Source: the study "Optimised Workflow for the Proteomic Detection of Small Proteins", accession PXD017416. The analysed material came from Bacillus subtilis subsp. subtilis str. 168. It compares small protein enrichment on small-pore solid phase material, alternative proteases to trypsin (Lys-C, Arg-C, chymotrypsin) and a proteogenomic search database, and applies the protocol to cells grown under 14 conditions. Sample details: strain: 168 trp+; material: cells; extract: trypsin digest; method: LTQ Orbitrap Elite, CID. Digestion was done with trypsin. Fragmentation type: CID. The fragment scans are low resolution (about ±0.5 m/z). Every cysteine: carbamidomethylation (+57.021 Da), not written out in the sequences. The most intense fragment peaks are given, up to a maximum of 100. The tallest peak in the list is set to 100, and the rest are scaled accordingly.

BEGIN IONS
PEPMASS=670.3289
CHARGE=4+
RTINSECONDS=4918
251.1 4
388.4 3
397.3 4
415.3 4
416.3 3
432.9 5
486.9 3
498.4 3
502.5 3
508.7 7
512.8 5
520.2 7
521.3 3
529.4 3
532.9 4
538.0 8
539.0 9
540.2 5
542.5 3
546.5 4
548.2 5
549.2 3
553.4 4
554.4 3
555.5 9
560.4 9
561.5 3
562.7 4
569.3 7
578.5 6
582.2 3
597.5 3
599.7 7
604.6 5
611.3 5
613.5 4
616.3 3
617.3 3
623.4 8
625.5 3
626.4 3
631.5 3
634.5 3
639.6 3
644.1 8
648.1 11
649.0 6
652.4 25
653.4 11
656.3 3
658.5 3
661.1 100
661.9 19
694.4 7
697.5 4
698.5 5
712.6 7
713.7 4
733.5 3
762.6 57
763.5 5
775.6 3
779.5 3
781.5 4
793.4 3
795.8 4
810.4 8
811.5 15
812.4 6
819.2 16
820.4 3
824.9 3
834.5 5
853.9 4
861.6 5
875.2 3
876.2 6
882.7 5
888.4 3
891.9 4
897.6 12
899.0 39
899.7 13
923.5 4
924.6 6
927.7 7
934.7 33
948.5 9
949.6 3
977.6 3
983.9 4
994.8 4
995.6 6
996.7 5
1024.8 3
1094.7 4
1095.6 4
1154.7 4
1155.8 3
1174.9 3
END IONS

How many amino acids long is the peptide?
24 amino acid residues.

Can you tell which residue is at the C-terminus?
K (lysine).

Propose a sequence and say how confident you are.
IHTSTATVACLPEAEEVEVDIHEK - 99%

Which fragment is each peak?
y(13)++ (762.6), y(14)++ (819.2), y(15)++ (899.0), y(16)++ (934.7), b(2) (251.1), b(6) (611.3), b(8) (811.5), y(16)+++ or y(5)-H2O (623.4), b(8) M+1 (812.4)

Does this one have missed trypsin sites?
Missed cleavages: none.

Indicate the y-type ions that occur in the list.
y13, y14, y15 and y16.

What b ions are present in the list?
b2, b6 and b8.